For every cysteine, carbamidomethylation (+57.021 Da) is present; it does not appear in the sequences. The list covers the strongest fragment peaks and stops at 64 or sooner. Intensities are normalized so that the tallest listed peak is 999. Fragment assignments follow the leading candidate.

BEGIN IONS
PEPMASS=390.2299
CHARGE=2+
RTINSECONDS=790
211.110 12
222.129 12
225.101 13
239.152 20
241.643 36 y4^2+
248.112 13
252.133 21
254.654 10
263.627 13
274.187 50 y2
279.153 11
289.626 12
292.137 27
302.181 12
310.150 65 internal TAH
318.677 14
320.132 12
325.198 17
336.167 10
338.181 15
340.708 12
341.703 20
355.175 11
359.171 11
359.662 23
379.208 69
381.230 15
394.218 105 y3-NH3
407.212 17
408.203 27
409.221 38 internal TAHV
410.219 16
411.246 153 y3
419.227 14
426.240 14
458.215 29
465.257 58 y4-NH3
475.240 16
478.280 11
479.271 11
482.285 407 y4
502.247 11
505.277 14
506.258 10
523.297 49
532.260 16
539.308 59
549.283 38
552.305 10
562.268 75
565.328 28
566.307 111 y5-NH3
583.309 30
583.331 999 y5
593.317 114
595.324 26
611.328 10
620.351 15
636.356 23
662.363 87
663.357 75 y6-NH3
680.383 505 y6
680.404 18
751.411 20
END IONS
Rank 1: VPTAHVR 99%
Mods: none; Molecular formula: C34H58N12O9; Monoisotopic mass: 778.4450 Da; Precursor error: +0.4 ppm; Explained intensity: 68%; Bonds covered: 5 of 6; Protein: Trigger factor (tig, B8GX17); Species: Caulobacter vibrioides; Measured neutral mass: 778.445 Da; Residues whose order the peaks leave open: V6-R7

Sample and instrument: Sampled organism(s): Caulobacter vibrioides NA1000. Experimental condition: strain: NA1000; material: whole cells. The proteins underwent trypsin digestion. The experiment used timsTOF Pro as its mass spectrometer.